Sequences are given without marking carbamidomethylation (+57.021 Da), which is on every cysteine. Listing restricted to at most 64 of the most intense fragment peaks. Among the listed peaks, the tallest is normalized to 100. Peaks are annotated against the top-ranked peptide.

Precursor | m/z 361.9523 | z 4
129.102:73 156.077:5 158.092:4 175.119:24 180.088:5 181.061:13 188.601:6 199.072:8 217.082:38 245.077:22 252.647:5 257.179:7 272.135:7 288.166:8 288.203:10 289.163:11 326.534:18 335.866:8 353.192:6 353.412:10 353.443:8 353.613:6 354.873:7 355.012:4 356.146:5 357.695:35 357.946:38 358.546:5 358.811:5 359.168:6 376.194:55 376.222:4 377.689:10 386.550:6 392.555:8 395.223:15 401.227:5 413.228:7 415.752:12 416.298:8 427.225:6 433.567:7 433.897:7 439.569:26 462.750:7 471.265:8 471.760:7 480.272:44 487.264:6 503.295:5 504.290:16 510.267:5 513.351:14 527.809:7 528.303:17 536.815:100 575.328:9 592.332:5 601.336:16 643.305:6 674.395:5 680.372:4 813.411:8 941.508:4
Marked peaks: 175.119: y1+ +R; 289.163: y2+ +N; 376.194: y3+ +S; 188.601: y3++; 504.290: y4+ +K; 252.647: y4++; 575.328: y5+ +A; 288.166: y5++; 674.395: y6+ +V; 415.752: y7++ +R; 480.272: y8++ +E; 536.815: y9++ +L; 601.336: y10++ +E; 401.227: y10+++; 439.569: y11+++ +D; 941.508: b8+; 158.092: y1-NH3+; 272.135: y2-NH3+; 359.168: y3-NH3+; 180.088: y3-NH3++; 487.264: y4-NH3+; 471.760: y8-NH3++; 527.809: y9-H2O++; 528.303: y9-NH3++; 592.332: y10-H2O++; 356.146: b3-NH3+; 377.689: b6-NH3++; 427.225: b7-NH3++; 357.695: p-NH3++++; 217.082: internal DE-CO; 245.077: internal DE; 357.946: p-NH3++++ isotope
Candidate peptides:
  KDELERVAKSNR, probability 0.99
Calculated monoisotopic mass: 1443.7794 Da | Precursor mass error: +0.5 ppm | Cleavages seen: 11 of 11 | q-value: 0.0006 | Neutral mass: 1443.780 Da | Peptide ends: one end was not made by the enzyme

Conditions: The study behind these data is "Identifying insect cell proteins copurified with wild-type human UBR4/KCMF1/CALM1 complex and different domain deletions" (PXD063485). Species of origin: Trichoplusia ni. Complexes overexpressed in High Five cells, purified by HisTrap and size-exclusion chromatography; in-solution urea denaturation, DTT/IAA, digestion with trypsin, LysC or AspN (semi-specific N-terminal search); Orbitrap Exploris 480. Experimental condition: strain: High Five cells; material: purified recombinant human UBR4/KCMF1/CALM1 complex with copurified insect proteins; extract: HisTrap affinity and size-exclusion purification. Proteolysis: Asp-N. Instrument: Orbitrap Exploris 480 (fragmentation by HCD).